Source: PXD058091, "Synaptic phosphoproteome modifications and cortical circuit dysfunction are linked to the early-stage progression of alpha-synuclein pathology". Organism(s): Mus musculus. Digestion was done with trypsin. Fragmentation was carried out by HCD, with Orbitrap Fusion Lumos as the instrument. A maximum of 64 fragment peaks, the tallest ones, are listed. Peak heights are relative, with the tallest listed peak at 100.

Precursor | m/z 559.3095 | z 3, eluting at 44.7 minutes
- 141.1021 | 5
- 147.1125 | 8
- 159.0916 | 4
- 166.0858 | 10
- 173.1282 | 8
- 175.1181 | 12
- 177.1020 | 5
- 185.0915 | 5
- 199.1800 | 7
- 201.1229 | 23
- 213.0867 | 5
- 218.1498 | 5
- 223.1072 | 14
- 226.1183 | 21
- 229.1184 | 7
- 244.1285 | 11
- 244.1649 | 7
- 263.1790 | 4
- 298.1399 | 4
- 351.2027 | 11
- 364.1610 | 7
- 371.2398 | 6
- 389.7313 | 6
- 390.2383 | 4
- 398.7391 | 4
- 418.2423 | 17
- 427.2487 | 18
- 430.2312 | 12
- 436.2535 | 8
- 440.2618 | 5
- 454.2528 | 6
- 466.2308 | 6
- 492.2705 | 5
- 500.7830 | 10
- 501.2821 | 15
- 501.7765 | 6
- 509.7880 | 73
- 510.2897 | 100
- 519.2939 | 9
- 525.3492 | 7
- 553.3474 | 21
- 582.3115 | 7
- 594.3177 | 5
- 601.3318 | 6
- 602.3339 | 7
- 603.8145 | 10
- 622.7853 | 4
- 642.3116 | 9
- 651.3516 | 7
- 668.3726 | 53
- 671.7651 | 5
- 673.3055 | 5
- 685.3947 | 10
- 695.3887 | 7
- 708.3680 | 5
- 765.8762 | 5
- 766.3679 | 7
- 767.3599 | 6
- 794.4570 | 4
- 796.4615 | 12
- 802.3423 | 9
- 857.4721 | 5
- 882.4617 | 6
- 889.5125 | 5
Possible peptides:
#1 LDIKPDEAVLQHAAR, probability 0.90
Formula: C73H122N22O23 | Theoretical neutral mass: 1674.9053 Da | Mass error: +0.8 ppm | Bonds covered: 7 of 14 | Species: Mus musculus | Stretches of unproven order: L1-D2, I3-K4, P5-A8, H12-A14
Fragment ions: 175.1181 is y1, 201.1229 is a2, 229.1184 is b2, 454.2528 is y4, 582.3115 is y5, 603.8145 is y11^2+, 695.3887 is y6, 794.4570 is y7, 882.4617 is b8